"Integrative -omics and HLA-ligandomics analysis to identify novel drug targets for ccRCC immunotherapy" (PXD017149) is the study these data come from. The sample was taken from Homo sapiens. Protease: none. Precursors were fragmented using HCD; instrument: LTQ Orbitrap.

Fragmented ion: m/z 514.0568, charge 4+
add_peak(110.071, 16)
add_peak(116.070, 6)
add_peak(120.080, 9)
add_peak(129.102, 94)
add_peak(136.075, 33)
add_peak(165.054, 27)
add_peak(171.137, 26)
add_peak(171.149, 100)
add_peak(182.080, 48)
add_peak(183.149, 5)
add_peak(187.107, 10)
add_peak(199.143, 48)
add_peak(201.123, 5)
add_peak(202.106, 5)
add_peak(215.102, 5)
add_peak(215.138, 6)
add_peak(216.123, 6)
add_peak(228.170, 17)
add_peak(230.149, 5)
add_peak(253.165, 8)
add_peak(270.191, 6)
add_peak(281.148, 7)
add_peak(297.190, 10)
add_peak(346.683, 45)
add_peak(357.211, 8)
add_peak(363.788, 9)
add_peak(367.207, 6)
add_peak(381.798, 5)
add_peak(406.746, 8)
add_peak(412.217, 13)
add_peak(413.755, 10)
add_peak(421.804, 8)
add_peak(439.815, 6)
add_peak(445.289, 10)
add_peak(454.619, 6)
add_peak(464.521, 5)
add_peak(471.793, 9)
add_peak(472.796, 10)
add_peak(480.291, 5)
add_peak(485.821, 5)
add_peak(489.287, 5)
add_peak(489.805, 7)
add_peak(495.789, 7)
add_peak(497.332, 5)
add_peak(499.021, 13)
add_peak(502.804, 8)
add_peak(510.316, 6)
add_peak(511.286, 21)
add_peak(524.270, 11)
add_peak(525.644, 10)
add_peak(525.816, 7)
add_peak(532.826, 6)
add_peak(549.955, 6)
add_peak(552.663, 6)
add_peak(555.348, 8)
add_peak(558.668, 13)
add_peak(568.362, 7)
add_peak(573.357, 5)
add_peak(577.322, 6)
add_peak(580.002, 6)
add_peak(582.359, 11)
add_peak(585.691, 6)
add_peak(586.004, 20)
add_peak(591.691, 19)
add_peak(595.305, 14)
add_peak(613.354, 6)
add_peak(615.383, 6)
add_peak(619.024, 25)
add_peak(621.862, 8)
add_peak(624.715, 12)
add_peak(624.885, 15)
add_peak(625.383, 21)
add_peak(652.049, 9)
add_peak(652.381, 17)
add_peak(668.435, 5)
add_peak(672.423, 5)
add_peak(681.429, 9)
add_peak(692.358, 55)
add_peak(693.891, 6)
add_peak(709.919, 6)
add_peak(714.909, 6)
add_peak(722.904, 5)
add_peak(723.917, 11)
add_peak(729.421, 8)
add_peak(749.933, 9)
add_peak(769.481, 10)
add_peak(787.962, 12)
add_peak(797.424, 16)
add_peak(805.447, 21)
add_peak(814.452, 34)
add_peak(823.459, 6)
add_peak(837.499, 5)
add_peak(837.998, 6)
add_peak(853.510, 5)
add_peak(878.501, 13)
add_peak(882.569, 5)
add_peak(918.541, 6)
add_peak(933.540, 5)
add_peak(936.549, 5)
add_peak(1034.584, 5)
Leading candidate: VVVKEITIHTKLPAKDVY
ID confidence: very high, 99%
Alternative assignments: nothing close
Bonds covered: 16 of 17; Protein: Podocalyxin (PODXL, O00592); Residues: 408-425; Taxon: Homo sapiens; Measured neutral mass: 2052.198 Da; Stretches of unproven order: K15-D16
Fragment ions: imm. H at 110.071, imm. Y at 136.075, a2 at 171.149, y1 at 182.080, int(DV-28) at 187.107, b2 at 199.143, int(DV) at 215.102, int(IT) at 215.138, int(VK) at 228.170, int(TK) at 230.149, y2 at 281.148, int(PAK) at 297.190, y6^2 at 346.683, int(VKE) at 357.211, int(HTK) at 367.207, int(PAKD) at 412.217, b12^3 at 454.619, y16^4 at 464.521, int(IHTK) at 480.291, y17^4 at 489.287, b9^2 at 510.316, int(PAKDV) at 511.286, y4 at 524.270, b5 at 555.348, y10-18^2 at 577.322, y15^3 at 586.004, b16^3 at 591.691, y5 at 595.305, y16^3 at 619.024, b17^3 at 624.715, b11^2 at 624.885, b11^2 isotope at 625.383, y17^3 at 652.049, y17^3 isotope at 652.381, b6 at 668.435, b12-18^2 at 672.423, b12^2 at 681.429, y6 at 692.358, y13^2 at 749.933, b7 at 769.481, y7 at 805.447, y14^2 at 814.452, y15^2 at 878.501, b8 at 882.569, y8 at 933.540, y9 at 1034.584